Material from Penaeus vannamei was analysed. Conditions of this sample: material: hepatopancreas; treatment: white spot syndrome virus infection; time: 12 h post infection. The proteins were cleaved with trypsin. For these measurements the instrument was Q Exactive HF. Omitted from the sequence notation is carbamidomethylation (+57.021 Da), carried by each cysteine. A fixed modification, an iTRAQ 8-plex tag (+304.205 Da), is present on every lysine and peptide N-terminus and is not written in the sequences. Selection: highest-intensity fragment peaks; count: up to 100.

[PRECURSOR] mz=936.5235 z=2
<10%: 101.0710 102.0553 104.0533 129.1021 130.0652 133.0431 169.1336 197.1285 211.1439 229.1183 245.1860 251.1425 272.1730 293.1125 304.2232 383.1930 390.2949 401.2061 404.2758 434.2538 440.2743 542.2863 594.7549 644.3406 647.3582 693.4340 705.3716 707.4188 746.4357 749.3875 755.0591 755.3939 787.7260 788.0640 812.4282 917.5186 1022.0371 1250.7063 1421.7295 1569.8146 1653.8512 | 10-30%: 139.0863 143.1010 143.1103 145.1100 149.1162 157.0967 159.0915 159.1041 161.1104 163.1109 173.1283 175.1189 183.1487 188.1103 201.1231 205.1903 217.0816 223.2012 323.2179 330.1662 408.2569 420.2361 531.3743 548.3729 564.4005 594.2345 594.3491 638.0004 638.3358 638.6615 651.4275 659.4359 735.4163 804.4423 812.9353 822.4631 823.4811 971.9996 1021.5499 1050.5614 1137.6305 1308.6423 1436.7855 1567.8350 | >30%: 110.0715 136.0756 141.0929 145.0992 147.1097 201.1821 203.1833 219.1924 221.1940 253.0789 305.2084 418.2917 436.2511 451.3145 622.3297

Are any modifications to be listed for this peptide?
Negative.

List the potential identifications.
MWLSLDEEIK 99%

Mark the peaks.
102.0553 → imm. E
104.0533 → imm. M
159.0915 → imm. W
408.2569 → a1
436.2511 → b1
451.3145 → y1
564.4005 → y2
622.3297 → b2
693.4340 → y3
707.4188 → a3
735.4163 → b3
804.4423 → b4-H2O
917.5186 → b5-H2O
1050.5614 → b6
1137.6305 → y7
1250.7063 → y8
1308.6423 → b8
1421.7295 → b9
1436.7855 → y9

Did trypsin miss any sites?
None.

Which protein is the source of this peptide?
D-beta-hydroxybutyrate dehydrogenase, mitochondrial (C7M84_002631, A0A423TQD0), residues 267 to 276.